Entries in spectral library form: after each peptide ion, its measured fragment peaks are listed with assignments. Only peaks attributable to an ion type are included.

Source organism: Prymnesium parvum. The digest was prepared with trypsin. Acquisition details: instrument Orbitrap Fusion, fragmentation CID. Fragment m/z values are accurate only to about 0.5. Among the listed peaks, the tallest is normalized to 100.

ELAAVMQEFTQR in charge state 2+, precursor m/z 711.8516
- (215.2, 4) = a_2
- (296.1, 14) = b_3-H2O
- (303.2, 8) = y_2
- (314.2, 7) = b_3
- (367.2, 19) = b_4-H2O
- (385.2, 10) = b_4
- (404.3, 40) = y_3
- (456.2, 8) = a_5
- (466.3, 24) = b_5-H2O
- (484.3, 21) = b_5
- (551.3, 26) = y_4
- (555.2, 4) = y_9^2
- (590.8, 9) = y_10^2
- (597.2, 6) = b_6-H2O
- (615.3, 19) = b_6
- (680.3, 22) = y_5
- (702.8, 26) = prec-H2O^2
- (743.3, 10) = b_7
- (808.5, 43) = y_6
- (854.5, 8) = b_8-H2O
- (872.5, 17) = b_8
- (921.4, 5) = y_7-H2O
- (939.5, 100) = y_7
- (1019.5, 18) = b_9
- (1038.5, 38) = y_8
- (1102.5, 4) = b_10-H2O
- (1109.6, 15) = y_9
- (1120.4, 5) = b_10
- (1180.6, 7) = y_10
- (1248.6, 4) = b_11
Confidence in the match: confident

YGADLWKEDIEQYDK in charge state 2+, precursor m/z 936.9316
- (407.2, 28) = b_4 or y_3-H2O
- (425.2, 15) = y_3
- (492.3, 15) = a_5
- (520.3, 14) = b_5
- (553.3, 15) = y_4
- (682.3, 42) = y_5
- (706.5, 19) = b_6
- (733.9, 19) = y_11^2
- (795.3, 47) = y_6
- (834.5, 16) = b_7
- (910.6, 30) = y_7
- (928.0, 30) = prec-H2O^2
- (1021.5, 19) = y_8-H2O
- (1039.4, 59) = y_8
- (1040.5, 24) = y_8+i
- (1078.5, 27) = b_9
- (1167.5, 100) = y_9
- (1168.5, 35) = y_9+i
- (1191.6, 25) = b_10
- (1353.7, 58) = y_10
- (1354.6, 38) = y_10+i
- (1466.7, 27) = y_11
- (1467.8, 16) = y_11+i
- (1611.7, 12) = b_13
- (1726.8, 25) = b_14
Confidence in the match: confident

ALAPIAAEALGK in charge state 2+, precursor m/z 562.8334
- (185.1, 32) = b_2
- (204.2, 6) = y_2
- (256.3, 46) = b_3
- (300.3, 5) = y_3-NH3
- (435.2, 19) = y_9^2
- (471.3, 58) = y_10^2
- (554.3, 99) = prec-H2O^2
- (554.8, 100) = prec-NH3^2
- (588.5, 6) = y_6
- (659.4, 5) = y_7
- (869.6, 24) = y_9
- (922.5, 13) = y_10-H2O
- (940.5, 13) = y_10
Confidence in the match: confident

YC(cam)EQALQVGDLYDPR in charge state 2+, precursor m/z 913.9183
- (272.2, 63) = y_2
- (663.4, 26) = y_5
- (778.2, 26) = y_6
- (835.5, 100) = y_7
- (893.5, 36) = b_7
- (904.8, 27) = prec-H2O^2
- (934.4, 58) = y_8
- (992.6, 39) = b_8
- (1062.5, 61) = y_9
- (1175.6, 34) = y_10
- (1246.5, 38) = y_11
- (1555.8, 67) = b_13
Confidence in the match: confident